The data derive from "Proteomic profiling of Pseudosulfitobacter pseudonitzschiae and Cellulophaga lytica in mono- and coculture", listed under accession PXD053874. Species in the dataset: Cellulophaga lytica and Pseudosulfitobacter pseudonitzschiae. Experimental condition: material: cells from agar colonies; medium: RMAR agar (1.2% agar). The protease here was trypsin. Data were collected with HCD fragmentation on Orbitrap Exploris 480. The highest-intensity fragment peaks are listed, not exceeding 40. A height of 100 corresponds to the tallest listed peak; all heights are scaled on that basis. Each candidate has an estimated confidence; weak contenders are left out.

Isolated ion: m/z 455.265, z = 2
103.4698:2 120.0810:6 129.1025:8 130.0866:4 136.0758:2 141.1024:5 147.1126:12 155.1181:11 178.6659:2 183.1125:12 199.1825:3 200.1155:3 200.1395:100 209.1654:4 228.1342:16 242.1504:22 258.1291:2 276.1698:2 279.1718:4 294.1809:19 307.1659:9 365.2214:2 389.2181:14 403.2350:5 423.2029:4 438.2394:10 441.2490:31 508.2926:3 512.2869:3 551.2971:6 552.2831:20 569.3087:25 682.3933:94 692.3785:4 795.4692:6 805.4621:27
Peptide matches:
1. NILQFFK | confident, 99%
PTMs: none
Chemical formula: C45H68N10O10
Intensity explained: 78%
Cleavages seen: 6 of 6
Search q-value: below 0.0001
Protein: Uncharacterized protein (Celly_1348, F0RHD4)
Protein positions: 475-481
Taxon: Cellulophaga lytica
Measured neutral mass: 908.515 Da
Order not fixed by the main ion series: none
What each peak is:
103.4698 2 unknown
120.0810 6 Imm-F
129.1025 8 y1-H2O+
130.0866 4 y1-NH3+
136.0758 2 unknown
141.1024 5 unknown
147.1126 12 y1+
155.1181 11 unknown
178.6659 2 unknown
183.1125 12 unknown
199.1825 3 unknown
200.1155 3 unknown
200.1395 100 a2+
209.1654 4 unknown
228.1342 16 b2+
242.1504 22 int. LQ
258.1291 2 unknown
276.1698 2 y2-H2O+
279.1718 4 unknown
294.1809 19 y2+
307.1659 9 unknown
365.2214 2 unknown
389.2181 14 int. LQF
403.2350 5 unknown
423.2029 4 int. QFF
438.2394 10 unknown
441.2490 31 y3+
508.2926 3 unknown
512.2869 3 unknown
551.2971 6 y4-H2O+
552.2831 20 y4-NH3+
569.3087 25 y4+
682.3933 94 y5+
692.3785 4 unknown
795.4692 6 y6+
805.4621 27 unknown